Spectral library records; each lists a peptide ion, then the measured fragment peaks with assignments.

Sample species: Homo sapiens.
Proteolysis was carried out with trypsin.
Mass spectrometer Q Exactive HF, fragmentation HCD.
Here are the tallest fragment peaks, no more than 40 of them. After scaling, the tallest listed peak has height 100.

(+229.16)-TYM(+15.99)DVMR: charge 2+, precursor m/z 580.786
110.072	49	?
136.076	13	imm Y
158.092	15	y_1-17
173.150	11	?
175.119	54	y_1
176.160	10	?
185.127	10	?
186.153	8	?
188.160	10	?
230.170	100	whole tag
230.176	23	?
244.150	10	?
247.197	9	?
248.181	15	?
273.212	9	?
289.133	11	y_2-17
303.223	8	a_1
331.217	16	b_1
345.197	15	?
376.276	22	?
402.219	13	?
405.228	37	y_3
447.313	19	?
466.286	26	a_2
473.292	15	?
487.275	8	?
494.281	10	b_2
501.287	15	?
546.382	13	?
548.787	34	precursor-64(2+)
602.335	21	?
647.429	15	?
692.345	64	b_4-64
701.403	11	?
765.368	9	?
791.414	12	b_5-64
938.440	10	?
939.440	12	?
941.450	8	?
942.448	19	?
Est. probability: 0.95

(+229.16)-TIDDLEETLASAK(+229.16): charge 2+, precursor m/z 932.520
155.126	6	?
173.150	25	?
186.153	14	?
230.170	99	whole tag
230.176	14	?
287.191	10	?
303.222	18	a_1
313.207	6	?
331.217	40	b_1
344.145	6	int. IDD
376.275	44	y_1
416.307	9	a_2
444.302	16	b_2
447.312	25	y_2
505.318	7	?
534.345	37	y_3
559.329	50	b_3
602.372	7	?
605.382	32	y_4
674.356	100	b_4
718.466	13	y_5
728.414	6	?
787.440	24	b_5
792.412	8	?
819.514	18	y_6
888.488	8	a_6
916.483	33	b_6
948.556	12	y_7
1045.526	26	b_7
1077.600	9	y_8
1102.541	7	?
1118.577	7	a_8
1128.562	17	b_8-18
1146.573	18	b_8
1190.682	11	y_9
1241.646	9	b_9-18
1259.658	8	b_9
1305.713	6	y_10
1330.697	9	b_10
1709.915	14	?
Est. probability: 0.99

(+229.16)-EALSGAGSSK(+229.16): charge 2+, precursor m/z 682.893
173.150	6	?
176.160	5	?
186.153	5	?
188.160	10	?
230.170	100	whole tag
230.176	5	?
248.181	4	?
315.259	4	?
331.218	21	a_1
359.213	40	b_1
376.276	17	y_1
402.255	14	a_2
430.250	47	b_2
463.308	13	y_2
515.339	10	a_3
543.334	26	b_3
550.340	6	y_3
602.371	3	a_4
607.361	17	y_4
630.366	13	b_4
669.375	3	b_5-18
673.888	4	precursor-18(2+)
678.398	7	y_5
687.388	13	b_5
730.430	6	a_6
735.419	18	y_6
758.424	11	b_6
815.446	9	b_7
822.452	27	y_7
902.478	6	b_8
935.535	11	y_8
989.511	3	b_9
1006.575	12	y_9
1007.521	5	?
1135.617	4	?
1189.640	4	?
1191.647	3	?
1206.655	15	?
1207.655	22	?
1209.664	16	?
Est. probability: 0.99